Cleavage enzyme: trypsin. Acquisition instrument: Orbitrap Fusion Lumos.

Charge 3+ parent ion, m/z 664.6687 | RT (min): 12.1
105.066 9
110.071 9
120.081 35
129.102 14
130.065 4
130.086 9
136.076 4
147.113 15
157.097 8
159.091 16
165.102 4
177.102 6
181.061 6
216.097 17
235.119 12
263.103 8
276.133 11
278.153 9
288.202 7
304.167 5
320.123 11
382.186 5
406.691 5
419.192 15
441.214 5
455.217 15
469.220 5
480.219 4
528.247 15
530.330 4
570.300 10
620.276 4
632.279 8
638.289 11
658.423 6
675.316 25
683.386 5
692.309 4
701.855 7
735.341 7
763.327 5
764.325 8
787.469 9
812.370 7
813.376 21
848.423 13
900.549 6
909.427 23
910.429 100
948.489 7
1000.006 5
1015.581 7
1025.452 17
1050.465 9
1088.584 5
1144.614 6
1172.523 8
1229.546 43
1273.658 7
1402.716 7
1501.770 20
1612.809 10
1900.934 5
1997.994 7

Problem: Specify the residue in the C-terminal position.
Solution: R, arginine.

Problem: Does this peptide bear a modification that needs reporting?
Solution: The answer is no.

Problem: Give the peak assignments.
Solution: 288.202: y2 +IR | 530.330: y4 +LE | 658.423: y5 +K | 787.469: y6 +E | 900.549: y7 +I | 1015.581: y8 +D | 1144.614: y9 +E | 1273.658: y10 +E | 1402.716: y11 +E | 701.855: y11^2 | 1501.770: y12 +V | 216.097: b2 +SQ | 1612.809: y13-NH3 | 120.081: imm(F)

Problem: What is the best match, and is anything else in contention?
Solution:
1. SQFQVEEEDIEKLEIR | 99%

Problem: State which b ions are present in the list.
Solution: b2.

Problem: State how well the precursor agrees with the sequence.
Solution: The calculated value is m/z 664.6689, and the resulting error is -0.2 ppm.

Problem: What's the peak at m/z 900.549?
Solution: m/z 900.549 = y7; the last 7 residues (IEKLEIR), charge 1+.

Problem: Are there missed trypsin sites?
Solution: The chain stayed uncut after K12, which makes 1.